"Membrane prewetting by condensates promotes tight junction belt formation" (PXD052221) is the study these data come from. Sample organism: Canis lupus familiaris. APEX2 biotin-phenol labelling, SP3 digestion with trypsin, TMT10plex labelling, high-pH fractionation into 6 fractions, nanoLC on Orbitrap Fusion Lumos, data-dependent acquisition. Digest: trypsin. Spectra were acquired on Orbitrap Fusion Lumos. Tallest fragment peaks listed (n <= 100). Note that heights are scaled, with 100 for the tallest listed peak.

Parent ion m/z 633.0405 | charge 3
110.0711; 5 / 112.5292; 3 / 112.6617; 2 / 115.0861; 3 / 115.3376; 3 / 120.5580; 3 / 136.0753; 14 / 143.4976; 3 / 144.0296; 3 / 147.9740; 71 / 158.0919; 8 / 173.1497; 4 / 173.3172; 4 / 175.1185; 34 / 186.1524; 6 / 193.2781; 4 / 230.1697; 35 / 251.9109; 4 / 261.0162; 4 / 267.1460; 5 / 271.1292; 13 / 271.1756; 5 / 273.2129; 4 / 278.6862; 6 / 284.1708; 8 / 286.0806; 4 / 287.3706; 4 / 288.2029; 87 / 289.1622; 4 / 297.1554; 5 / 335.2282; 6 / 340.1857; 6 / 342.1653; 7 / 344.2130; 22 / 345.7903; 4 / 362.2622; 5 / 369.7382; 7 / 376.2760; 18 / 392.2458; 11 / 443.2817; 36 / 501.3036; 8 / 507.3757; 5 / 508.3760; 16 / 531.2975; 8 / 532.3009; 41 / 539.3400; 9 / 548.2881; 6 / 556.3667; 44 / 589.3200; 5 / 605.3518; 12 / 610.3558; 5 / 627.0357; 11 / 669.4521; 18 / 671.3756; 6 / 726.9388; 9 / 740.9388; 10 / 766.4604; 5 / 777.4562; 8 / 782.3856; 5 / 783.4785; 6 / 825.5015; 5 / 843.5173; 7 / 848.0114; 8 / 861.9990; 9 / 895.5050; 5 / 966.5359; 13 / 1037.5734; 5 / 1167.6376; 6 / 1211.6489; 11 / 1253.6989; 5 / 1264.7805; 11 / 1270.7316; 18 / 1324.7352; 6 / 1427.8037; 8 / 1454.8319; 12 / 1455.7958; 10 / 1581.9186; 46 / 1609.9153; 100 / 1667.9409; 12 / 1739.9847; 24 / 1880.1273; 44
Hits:
1. (tmt)-NVIISSAAERPLEIR: very high
Mods: a TMT 6/10/11-plex tag on the N-terminus
Monoisotopic mass: 1896.0996 Da
Bonds covered: 10 of 14
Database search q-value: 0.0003
Protein match: Ribonuclease P protein subunit p30 (RPP30, A0A8C0NI19)
Organism: Canis lupus
Precursor neutral mass: 1896.100 Da
Residues the ladder does not order: A7-E9, P11-L12
Matched peaks: 158.0919 [y1-NH3], 175.1185 [y1], 230.1697 [whole tag], 271.1756 [y2-NH3], 288.2029 [y2], 340.1857 [int PLE], 344.2130 [b1], 392.2458 [y6²⁺], 443.2817 [b2], 539.3400 [b3-NH3], 556.3667 [b3], 610.3558 [y5-NH3], 627.0357 [parent-H2O³⁺], 669.4521 [b4], 671.3756 [y12²⁺], 740.9388 [b12²⁺], 766.4604 [y6-NH3], 777.4562 [y14²⁺], 783.4785 [y6], 825.5015 [b6-H2O], 843.5173 [b6], 861.9990 [b14²⁺], 895.5050 [y7-NH3], 966.5359 [y8-NH3], 1037.5734 [y9-NH3], 1211.6489 [y11-NH3], 1253.6989 [b10-NH3], 1270.7316 [b10], 1324.7352 [y12-NH3], 1454.8319 [y13], 1581.9186 [a13], 1609.9153 [b13]